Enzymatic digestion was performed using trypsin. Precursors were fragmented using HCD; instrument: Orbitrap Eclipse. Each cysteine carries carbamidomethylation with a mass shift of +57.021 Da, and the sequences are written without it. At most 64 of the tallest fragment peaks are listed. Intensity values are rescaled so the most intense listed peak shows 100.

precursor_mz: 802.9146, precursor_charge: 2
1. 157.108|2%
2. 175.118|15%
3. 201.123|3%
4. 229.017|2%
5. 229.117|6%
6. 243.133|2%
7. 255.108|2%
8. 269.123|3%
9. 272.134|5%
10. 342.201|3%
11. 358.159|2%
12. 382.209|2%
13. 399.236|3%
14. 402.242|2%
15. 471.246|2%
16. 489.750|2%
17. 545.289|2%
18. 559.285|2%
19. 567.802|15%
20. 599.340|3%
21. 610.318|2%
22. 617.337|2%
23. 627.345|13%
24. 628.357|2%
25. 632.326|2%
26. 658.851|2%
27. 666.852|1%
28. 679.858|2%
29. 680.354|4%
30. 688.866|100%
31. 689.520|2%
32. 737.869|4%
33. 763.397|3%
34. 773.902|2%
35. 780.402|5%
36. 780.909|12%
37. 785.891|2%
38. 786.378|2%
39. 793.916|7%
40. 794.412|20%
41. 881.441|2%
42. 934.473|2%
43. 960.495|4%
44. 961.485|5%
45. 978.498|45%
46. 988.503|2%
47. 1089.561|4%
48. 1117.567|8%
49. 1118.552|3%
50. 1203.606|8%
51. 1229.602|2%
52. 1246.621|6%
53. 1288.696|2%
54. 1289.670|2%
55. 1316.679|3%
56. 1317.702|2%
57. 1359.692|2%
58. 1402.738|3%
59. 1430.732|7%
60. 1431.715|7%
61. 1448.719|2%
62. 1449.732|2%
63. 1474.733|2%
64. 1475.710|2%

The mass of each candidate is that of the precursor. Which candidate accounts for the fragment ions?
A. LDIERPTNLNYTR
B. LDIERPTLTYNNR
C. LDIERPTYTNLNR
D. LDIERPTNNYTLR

(C)
Matched b and y ions per candidate: 13 for A, 15 for B, 21 for C and 13 for D.

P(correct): 0.90
Peak assignments: 157.108 -> y1-H2O | 175.118 -> y1 | 201.123 -> a2 | 229.117 -> b2 | 243.133 -> int(IE) | 272.134 -> y2-NH3 | 342.201 -> b3 | 358.159 -> int(DIE) | 399.236 -> int(IER) | 402.242 -> y3 | 471.246 -> b4 | 489.750 -> y8^2 | 545.289 -> b9^2 | 559.285 -> y9-NH3^2 | 567.802 -> y9^2 | 610.318 -> b5-NH3 | 617.337 -> y5 | 627.345 -> b5 | 632.326 -> y10^2 | 658.851 -> b11^2 | 679.858 -> y11-H2O^2 | 680.354 -> y11-NH3^2 | 688.866 -> y11^2 | 737.869 -> y12-NH3^2 | 780.402 -> y6 | 793.916 -> p-H2O^2 | 794.412 -> p-NH3^2 | 881.441 -> y7 | 960.495 -> y8-H2O | 961.485 -> y8-NH3 | 978.498 -> y8 | 988.503 -> b8 | 1089.561 -> b9 | 1117.567 -> y9-NH3 | 1203.606 -> b10 | 1246.621 -> y10-NH3 | 1316.679 -> b11 | 1359.692 -> y11-NH3 | 1402.738 -> a12 | 1430.732 -> b12 | 1474.733 -> y12-NH3